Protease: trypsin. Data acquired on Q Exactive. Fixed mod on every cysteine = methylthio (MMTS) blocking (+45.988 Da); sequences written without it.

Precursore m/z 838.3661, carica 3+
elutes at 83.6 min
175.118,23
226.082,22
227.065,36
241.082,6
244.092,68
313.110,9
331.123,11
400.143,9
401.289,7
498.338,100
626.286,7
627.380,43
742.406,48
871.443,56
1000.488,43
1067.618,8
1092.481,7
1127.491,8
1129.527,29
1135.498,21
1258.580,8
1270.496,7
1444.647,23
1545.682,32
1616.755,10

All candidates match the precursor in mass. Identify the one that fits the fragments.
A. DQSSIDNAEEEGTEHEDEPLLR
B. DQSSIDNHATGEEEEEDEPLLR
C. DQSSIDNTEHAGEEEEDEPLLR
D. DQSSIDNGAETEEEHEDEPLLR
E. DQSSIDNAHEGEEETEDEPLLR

B = DQSSIDNHATGEEEEEDEPLLR.

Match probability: 99%
Fragment matches:
y4: 498.338
b2: 244.092
y7: 871.443
y6: 742.406
y8: 1000.488
y5: 627.380
b2-NH3: 227.065
y13: 1545.682
y9: 1129.527
y1: 175.118
y12: 1444.647
b2-H2O: 226.082
y20^2+: 1135.498
b3: 331.123
b4-H2O: 400.143
b3-H2O: 313.110
y10: 1258.580
y3: 401.289